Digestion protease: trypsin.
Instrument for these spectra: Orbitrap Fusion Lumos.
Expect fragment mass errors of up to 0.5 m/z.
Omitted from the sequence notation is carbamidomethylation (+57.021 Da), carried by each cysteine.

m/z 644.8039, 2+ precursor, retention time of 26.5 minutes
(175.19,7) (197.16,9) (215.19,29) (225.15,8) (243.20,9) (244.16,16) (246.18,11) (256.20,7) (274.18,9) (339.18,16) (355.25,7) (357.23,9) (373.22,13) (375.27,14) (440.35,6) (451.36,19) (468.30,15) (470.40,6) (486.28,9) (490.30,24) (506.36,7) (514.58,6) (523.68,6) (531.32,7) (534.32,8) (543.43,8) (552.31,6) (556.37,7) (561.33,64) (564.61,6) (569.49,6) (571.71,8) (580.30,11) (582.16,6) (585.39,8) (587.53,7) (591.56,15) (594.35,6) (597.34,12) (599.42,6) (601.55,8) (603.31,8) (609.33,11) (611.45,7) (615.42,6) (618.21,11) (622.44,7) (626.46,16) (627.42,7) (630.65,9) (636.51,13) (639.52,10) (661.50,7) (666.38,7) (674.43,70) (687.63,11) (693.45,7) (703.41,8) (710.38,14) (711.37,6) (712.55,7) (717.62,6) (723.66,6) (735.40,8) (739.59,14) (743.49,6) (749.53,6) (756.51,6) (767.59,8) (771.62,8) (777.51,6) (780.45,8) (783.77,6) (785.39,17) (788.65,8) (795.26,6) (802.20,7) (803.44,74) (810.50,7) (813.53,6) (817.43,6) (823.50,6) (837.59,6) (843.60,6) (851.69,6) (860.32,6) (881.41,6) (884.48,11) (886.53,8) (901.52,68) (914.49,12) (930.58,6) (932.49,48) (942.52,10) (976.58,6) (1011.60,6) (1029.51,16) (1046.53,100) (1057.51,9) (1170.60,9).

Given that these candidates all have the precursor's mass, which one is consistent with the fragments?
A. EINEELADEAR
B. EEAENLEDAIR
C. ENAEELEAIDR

Result: A, EINEELADEAR. How many b and y ions match? 16 for A, 4 for B and 6 for C.

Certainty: 99%
Annotation: 175.19 y1, 215.19 a2, 225.15 b2-18, 243.20 b2, 246.18 y2, 339.18 b3-18, 357.23 b3, 375.27 y3, 468.30 b4-18, 486.28 b4, 490.30 y4, 561.33 y5, 580.30 y10^2, 597.34 b5-18, 615.42 b5, 674.43 y6, 710.38 b6-18, 803.44 y7, 886.53 a8, 914.49 b8, 932.49 y8, 1029.51 y9-17, 1046.53 y9